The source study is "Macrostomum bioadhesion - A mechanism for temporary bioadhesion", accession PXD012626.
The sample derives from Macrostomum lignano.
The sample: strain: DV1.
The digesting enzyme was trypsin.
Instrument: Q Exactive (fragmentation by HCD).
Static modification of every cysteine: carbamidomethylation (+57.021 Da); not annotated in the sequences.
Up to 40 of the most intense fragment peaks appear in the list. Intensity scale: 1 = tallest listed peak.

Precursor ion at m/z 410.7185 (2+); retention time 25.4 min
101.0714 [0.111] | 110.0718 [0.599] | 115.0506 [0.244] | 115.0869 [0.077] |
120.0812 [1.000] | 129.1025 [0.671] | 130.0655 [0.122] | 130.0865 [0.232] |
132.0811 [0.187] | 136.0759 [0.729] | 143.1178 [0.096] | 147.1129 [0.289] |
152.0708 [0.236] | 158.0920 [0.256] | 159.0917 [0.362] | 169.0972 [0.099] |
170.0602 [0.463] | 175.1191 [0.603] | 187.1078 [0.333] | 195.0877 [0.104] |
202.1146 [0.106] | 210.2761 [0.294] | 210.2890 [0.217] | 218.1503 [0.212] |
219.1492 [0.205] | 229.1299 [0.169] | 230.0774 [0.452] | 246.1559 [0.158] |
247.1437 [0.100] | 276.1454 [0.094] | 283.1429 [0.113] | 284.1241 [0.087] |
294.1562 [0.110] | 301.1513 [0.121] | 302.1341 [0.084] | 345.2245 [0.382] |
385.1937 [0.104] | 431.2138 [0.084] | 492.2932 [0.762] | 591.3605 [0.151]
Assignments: 115.0506: b2; 120.0812: imm F; 158.0920: y1-NH3; 175.1191: y1; 229.1299: y2-NH3; 230.0774: b3; 246.1559: y2; 345.2245: y3; 492.2932: y4; 591.3605: y5
Shortlist:
1. GGDVFVAR, almost certain, 99%
Mods: none
Formula: C36H57N11O11
Monoisotopic mass: 819.4239 Da
Precursor error: -1.8 ppm
Backbone bonds with an ion: 6 of 7
Precursor neutral mass: 819.422 Da
Specificity: one end was not made by the enzyme
Residues whose order the peaks leave open: none